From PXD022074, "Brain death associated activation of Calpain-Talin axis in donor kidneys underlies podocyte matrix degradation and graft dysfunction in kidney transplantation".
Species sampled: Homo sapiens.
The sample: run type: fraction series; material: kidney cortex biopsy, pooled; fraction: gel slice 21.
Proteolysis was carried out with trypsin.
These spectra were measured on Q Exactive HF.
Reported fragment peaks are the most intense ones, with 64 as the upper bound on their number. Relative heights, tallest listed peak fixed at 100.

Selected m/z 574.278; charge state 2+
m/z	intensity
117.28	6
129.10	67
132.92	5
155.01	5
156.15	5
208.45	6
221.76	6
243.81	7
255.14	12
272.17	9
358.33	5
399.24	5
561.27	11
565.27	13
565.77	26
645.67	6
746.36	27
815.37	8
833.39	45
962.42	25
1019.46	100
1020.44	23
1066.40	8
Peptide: KGESGQSW(ox)PR
Chance of being right: 0.70
Lower-ranked matches: anything else (0.30)
Precursor neutral mass: 1146.541 Da
Assignments: 255.14 [y2-NH3] | 272.17 [y2] | 561.27 [y4] | 565.27 [parent-H2O²⁺] | 565.77 [parent-NH3²⁺] | 746.36 [y6] | 815.37 [y7-H2O] | 833.39 [y7] | 962.42 [y8] | 1019.46 [y9]